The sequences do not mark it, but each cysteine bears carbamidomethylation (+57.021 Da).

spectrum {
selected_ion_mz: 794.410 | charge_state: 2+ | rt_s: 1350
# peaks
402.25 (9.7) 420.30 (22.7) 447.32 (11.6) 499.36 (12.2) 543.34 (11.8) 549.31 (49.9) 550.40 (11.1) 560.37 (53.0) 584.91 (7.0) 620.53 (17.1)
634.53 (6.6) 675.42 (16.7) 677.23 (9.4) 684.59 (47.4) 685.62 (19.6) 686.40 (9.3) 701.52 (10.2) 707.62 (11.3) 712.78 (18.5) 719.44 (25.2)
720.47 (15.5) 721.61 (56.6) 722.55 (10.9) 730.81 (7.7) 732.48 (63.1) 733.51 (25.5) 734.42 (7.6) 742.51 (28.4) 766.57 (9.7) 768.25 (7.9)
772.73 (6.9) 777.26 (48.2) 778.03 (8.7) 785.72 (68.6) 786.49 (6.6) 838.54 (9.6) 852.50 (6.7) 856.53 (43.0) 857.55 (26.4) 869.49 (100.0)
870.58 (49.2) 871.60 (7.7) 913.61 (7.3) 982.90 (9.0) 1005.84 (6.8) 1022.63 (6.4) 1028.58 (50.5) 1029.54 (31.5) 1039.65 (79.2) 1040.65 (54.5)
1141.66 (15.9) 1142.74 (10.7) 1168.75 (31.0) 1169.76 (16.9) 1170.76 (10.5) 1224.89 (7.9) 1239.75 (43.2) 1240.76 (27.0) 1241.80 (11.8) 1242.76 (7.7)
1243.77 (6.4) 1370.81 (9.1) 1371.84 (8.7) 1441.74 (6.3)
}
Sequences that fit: {"GYKAEGLHGDITQAK": "99%"}
PTMs: none | Calculated mass: 1586.8053 Da | Share of listed intensity explained: 78% | Cleavages seen: 11 of 14 | Source protein: DEAD-box ATP-dependent RNA helicase CshA (cshA, Q99SH6) | Location: 264-278 | Taxon: Staphylococcus aureus | Neutral mass: 1586.805 Da
Peak identities:
b4-H2O: 402.25
b4: 420.30
y4: 447.32
y5-NH3: 543.34
b5: 549.31
b5 isotope: 550.40
y5: 560.37
y11++: 584.91
y12++: 620.53
y6: 675.42
y13++: 684.59
b7-H2O: 701.52
b7: 719.44
b14++: 721.61
y7: 732.48
y7 isotope: 733.51
parent-H2O++: 785.72
b8-H2O: 838.54
y8-NH3: 852.50
b8: 856.53
b8 isotope: 857.55
y8: 869.49
y8 isotope: 870.58
b9: 913.61
y10-NH3: 1022.63
b10: 1028.58
b10 isotope: 1029.54
y10: 1039.65
y10 isotope: 1040.65
b11: 1141.66
b11 isotope: 1142.74
y11: 1168.75
y11 isotope: 1169.76
y12: 1239.75
y12 isotope: 1240.76
b13: 1370.81
b13 isotope: 1371.84
b14: 1441.74

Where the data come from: Organism(s): Staphylococcus aureus subsp. aureus str. Newman. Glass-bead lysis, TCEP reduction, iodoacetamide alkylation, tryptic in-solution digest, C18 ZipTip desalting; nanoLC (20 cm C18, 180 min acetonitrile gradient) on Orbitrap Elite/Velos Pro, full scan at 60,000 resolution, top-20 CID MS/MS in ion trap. Sample conditions: strain: Newman; material: cells; medium: chemically defined medium without methionine; treatment: methionine addition after methionine deprivation; dose: 10 mM methionine; time: 60 min after methionine addition; method: Orbitrap Elite, label-free. The digest was prepared with trypsin. Fragmentation: CID. Low-resolution MS/MS; allow 0.5 m/z on fragment masses.